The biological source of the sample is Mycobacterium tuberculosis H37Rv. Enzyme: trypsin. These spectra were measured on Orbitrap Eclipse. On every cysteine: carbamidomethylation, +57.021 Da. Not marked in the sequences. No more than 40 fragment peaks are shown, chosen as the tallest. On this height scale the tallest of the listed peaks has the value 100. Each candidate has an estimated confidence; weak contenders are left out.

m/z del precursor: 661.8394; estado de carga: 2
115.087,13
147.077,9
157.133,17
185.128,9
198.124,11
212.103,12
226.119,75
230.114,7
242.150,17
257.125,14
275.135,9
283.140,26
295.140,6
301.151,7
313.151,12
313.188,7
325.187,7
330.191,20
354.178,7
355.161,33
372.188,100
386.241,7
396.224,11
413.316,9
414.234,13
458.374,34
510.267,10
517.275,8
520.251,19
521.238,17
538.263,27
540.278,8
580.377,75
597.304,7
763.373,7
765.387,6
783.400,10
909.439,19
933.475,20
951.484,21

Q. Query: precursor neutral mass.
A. That works out to 1321.664 Da: (m/z − 1.00728) × 2.

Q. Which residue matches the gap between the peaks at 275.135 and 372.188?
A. The peaks are 97.053 apart, matching proline (P) with residue mass 97.053.

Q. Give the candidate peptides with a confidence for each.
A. ALGATPNTGPAPQGA [99%]

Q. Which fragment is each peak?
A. 147.077 = y2, 157.133 = a2, 185.128 = b2, 198.124 = PQ-CO internal, 212.103 = PN internal, 226.119 = PQ internal, 230.114 = GAT internal, 242.150 = b3, 257.125 = y3-H2O, 275.135 = y3, 283.140 = PQG internal, 295.140 = TPN-H2O internal, 313.151 = TPN internal, 313.188 = b4, 354.178 = y4-H2O, 355.161 = y4-NH3, 372.188 = y4, 386.241 = a5, 396.224 = b5-H2O, 414.234 = b5, 538.263 = PNTGPA internal, 540.278 = y6, 597.304 = y7, 765.387 = b9-H2O, 783.400 = b9, 909.439 = y10, 933.475 = b11-H2O, 951.484 = b11

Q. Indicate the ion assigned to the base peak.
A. Peak m/z 372.188 -> y4: the last 4 residues (PQGA), charge 1+.

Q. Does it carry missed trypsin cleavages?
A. Count: 0.

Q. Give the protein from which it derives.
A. Diacylglycerol acyltransferase/mycolyltransferase Ag85A (fbpA, P9WQP3), residues 324 to 338.